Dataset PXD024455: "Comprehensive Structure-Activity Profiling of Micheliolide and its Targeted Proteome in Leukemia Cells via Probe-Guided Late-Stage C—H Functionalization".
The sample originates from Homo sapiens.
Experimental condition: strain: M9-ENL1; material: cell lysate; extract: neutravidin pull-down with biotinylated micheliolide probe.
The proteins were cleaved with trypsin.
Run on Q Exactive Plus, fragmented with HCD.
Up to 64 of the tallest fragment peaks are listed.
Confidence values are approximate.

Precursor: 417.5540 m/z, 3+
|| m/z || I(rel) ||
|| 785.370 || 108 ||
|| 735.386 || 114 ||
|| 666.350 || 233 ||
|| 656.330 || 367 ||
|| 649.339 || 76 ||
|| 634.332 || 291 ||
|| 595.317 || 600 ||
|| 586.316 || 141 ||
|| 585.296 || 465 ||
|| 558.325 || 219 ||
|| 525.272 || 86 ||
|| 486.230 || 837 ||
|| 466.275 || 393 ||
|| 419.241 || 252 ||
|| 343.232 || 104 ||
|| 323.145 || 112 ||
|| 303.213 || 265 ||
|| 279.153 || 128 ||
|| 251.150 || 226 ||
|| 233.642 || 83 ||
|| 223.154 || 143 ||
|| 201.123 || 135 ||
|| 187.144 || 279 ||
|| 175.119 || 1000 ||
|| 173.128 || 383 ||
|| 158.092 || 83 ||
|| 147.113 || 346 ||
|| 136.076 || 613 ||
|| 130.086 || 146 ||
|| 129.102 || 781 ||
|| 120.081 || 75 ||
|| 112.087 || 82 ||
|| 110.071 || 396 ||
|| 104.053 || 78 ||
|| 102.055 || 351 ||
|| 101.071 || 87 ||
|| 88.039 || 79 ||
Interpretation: VRDDVAEYKR
ID confidence: 99%
Error: -1.1 ppm | Intensity explained: 56% | Bond coverage: 6 of 9 | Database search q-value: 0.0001 | Protein match: Bystin (BYSL, Q13895) | Protein positions: 258-267 | Species: Homo sapiens
Labelled peaks:
88.039 immonium D
102.055 immonium E
112.087 immonium R-17
120.081 b2-17^2
136.076 immonium Y
158.092 y1-17
175.119 y1
233.642 y3^2
303.213 y2
466.275 y3
486.230 b4
585.296 b5
595.317 y4
649.339 y5-17
656.330 b6
666.350 y5
785.370 b7